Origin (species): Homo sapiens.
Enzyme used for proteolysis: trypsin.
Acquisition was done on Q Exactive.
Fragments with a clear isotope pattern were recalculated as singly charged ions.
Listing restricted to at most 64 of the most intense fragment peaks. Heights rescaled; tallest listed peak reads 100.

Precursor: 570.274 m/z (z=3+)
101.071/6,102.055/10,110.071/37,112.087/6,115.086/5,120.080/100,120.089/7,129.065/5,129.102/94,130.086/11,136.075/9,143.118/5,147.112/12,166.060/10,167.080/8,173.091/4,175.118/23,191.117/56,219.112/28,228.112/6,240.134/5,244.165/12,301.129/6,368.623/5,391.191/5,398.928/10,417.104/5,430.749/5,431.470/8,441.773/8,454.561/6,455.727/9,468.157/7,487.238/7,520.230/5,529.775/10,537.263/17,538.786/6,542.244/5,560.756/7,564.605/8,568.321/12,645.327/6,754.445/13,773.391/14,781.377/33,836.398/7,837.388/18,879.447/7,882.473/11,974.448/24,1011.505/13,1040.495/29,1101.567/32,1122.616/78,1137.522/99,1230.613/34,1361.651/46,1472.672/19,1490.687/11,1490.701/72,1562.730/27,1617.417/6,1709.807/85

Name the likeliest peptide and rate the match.
FAEMEKQRQEEQR (99%)

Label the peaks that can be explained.
- immonium Q, 101.071
- immonium E, 102.055
- immonium R-NH3, 112.087
- immonium F, 120.080
- y1, 175.118
- a2, 191.117
- b2, 219.112
- y7²⁺, 487.238
- y12²⁺, 781.377
- y8, 1101.567
- y9, 1230.613
- y10, 1361.651
- y11-H2O, 1472.672
- y11, 1490.701

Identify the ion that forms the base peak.
The identity of the m/z 120.080 peak is immonium F: the immonium ion of phenylalanine.

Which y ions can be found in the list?
y1, y7, y8, y9, y10, y11 and y12.

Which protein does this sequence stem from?
Nexilin (NEXN, Q0ZGT2), residues 106 to 118.

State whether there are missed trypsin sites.
Missed cleavages: 2; C-terminal to K6 and R8.